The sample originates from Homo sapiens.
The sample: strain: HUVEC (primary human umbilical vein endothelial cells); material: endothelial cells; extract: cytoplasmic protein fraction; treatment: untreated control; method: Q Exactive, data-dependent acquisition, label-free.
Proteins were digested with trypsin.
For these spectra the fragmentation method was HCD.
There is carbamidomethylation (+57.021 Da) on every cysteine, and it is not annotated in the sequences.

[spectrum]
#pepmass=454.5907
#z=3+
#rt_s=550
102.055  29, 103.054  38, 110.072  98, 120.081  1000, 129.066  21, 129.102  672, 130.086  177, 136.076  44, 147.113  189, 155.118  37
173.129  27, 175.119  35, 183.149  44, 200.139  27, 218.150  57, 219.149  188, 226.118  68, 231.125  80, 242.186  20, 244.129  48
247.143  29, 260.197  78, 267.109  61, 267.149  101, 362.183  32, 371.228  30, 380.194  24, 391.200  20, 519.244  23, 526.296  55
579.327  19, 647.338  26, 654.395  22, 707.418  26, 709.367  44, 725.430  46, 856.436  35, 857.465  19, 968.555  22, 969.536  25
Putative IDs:
#1 VFFDKAKHEIK (confidence 99%)
Mods: none; Chemical formula: C65H100N16O16; Bond coverage: 7 of 10; Source protein: Procollagen-lysine,2-oxoglutarate 5-dioxygenase 2 (PLOD2, O00469); Position in protein: 345-355; Organism: Homo sapiens; Observed mass: 1360.750 Da
Peak assignments: {"Imm-F": 120.081, "y1-H2O": 129.102, "y1": 147.113, "a2": 219.149, "y1-NH3": 130.086, "Imm-H": 110.072, "y2": 260.197, "internal HE": 267.109, "y4": 526.296, "internal DK": 244.129, "y6": 725.430, "internal HEI-H2O": 362.183, "y3-H2O": 371.228, "Imm-E": 102.055, "b2": 247.143, "internal KA": 200.139, "y6-H2O": 707.418, "internal HEI": 380.194, "y8": 968.555, "y5": 654.395, "y2-H2O": 242.186, "internal FDK": 391.200}